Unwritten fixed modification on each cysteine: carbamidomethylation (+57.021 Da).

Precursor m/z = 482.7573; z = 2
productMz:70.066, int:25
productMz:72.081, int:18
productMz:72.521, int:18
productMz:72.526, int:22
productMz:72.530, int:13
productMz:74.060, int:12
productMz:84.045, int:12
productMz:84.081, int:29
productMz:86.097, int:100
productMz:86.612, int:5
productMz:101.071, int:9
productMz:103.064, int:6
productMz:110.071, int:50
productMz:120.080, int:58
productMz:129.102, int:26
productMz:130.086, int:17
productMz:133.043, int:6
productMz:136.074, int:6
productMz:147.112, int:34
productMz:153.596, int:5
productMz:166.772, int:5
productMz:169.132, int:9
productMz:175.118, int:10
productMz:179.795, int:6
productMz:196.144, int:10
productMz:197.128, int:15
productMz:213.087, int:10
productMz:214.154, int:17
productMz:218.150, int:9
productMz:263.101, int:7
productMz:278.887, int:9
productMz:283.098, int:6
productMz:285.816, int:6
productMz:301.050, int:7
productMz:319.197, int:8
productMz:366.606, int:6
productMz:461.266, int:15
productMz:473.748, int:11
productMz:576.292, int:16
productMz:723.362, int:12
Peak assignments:
147.112  y1
218.150  y2
319.197  y3
461.266  y5
576.292  y6
723.362  y7
129.102  y1-H2O
130.086  y1-NH3
101.071  a1
214.154  a2
473.748  p-H2O^2
263.101  int(FD)
74.060  immonium T
84.045  immonium Q-NH3
84.081  immonium K-NH3
86.097  immonium L/I
120.080  immonium F
Best hit: QLFDAATAK
Chance of being right: 0.99
PTMs: none
Elemental formula: C43H69N11O14
Error: -2.6 ppm
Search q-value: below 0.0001
Protein: Putative heavy metal efflux pump protein CzcC (NITMOv2_2911, A0A0K2GFD8)
Location: 166-174
Taxon: Nitrospira moscoviensis
Neutral mass: 963.500 Da
Order taken from the database: Q1-L2

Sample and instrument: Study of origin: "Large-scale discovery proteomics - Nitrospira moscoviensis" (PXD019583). The specimen is from Nitrospira moscoviensis. Sample conditions: run type: fraction series; strain: M-1; genome: NZ_CP011801.1; material: cells; medium: NOB mineral salts medium with nitrite; setting: membrane bioreactor, steady state; extract: soluble protein fraction, high pH reversed-phase fractionated; fraction: high pH fraction 8. enzyme=trypsin. Instrument used: Q Exactive.